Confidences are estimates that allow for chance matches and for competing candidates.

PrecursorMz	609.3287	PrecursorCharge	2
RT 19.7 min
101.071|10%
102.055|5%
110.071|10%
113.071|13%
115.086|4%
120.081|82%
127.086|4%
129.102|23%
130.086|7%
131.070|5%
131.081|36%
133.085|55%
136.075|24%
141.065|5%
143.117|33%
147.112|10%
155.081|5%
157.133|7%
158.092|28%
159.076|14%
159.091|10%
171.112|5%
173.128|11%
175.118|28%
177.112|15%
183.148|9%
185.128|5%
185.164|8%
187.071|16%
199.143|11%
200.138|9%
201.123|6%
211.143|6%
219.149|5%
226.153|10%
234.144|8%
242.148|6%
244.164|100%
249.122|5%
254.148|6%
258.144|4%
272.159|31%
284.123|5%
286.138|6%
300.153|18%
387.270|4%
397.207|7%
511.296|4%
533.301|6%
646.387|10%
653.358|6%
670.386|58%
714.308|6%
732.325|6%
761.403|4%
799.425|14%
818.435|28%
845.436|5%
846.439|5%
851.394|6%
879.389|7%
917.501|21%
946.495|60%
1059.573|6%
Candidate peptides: {"(+57.02)-TLFEPGELVR": "good"}
Mods: carbamidomethylation on the N-terminus | Theoretical neutral mass: 1216.6452 Da | Mass error: -1.9 ppm | Matched intensity: 54% | Observed mass: 1216.643 Da | Residues whose order the peaks leave open: P5-E7, L8-V9
Annotated peaks: 102.06 is imm(E) | 120.08 is imm(F) | 127.09 is int PG-CO | 131.08 is a1 | 155.08 is int PG | 158.09 is y1-NH3 | 159.08 is b1 | 175.12 is y1 | 187.07 is int GE | 244.16 is a2 | 254.15 is b2-H2O | 272.16 is b2 | 284.12 is int EPG | 300.15 is int GEL | 387.27 is y3 | 397.21 is int PGEL | 653.36 is y6-NH3 | 670.39 is y6 | 799.43 is y7 | 946.50 is y8 | 1059.57 is y9

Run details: Proteins were subjected to digestion with trypsin. Acquisition details: instrument Q Exactive HF, fragmentation HCD.